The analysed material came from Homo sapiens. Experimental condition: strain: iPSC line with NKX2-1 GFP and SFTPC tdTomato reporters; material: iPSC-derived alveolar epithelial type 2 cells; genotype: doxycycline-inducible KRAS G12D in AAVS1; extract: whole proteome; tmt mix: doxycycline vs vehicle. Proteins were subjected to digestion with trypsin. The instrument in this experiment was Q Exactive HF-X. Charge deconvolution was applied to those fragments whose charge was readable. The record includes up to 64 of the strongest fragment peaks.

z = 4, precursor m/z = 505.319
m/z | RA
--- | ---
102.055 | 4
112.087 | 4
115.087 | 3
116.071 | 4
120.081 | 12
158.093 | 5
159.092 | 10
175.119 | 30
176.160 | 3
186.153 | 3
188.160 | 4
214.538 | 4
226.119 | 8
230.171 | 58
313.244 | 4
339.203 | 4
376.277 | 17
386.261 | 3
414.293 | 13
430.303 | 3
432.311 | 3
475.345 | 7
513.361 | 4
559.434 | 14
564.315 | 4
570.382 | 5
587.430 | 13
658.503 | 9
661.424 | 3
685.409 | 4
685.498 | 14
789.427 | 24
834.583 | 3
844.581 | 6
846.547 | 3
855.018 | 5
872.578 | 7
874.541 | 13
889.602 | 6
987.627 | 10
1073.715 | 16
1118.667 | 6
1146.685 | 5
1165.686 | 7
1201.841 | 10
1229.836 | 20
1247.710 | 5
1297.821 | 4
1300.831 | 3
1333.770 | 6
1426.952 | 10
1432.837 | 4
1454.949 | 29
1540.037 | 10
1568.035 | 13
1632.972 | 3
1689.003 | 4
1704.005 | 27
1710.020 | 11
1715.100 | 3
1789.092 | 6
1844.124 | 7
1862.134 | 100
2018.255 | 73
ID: [TMT6plex]-K[TMT6plex]VWK[TMT6plex]PQLFER
Probability: 99%
PTMs: a TMT 6/10/11-plex tag on the N-terminus, a TMT 6/10/11-plex tag on K1 and a TMT 6/10/11-plex tag on K4; Monoisotopic mass: 2017.2445 Da; Matched intensity: 52%; Bond coverage: 7 of 9; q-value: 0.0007; Species: Homo sapiens; Residues the ladder does not order: V2-W3, P5-Q6
Assignments:
mz,ion
102.06,imm(E)
112.09,imm(R-NH3)
120.08,imm(F)
158.09,y1-NH3
159.09,imm(W)
175.12,y1
226.12,y3²⁺
230.17,whole tag
339.20,int. PQL
559.43,a1
564.32,y4
587.43,b1
658.50,a2
789.43,y6
844.58,a3
872.58,b3
1146.69,y7
1201.84,a4
1229.84,b4
1426.95,a6
1454.95,b6
1540.04,a7
1568.04,b7
1715.10,b8
2018.26,p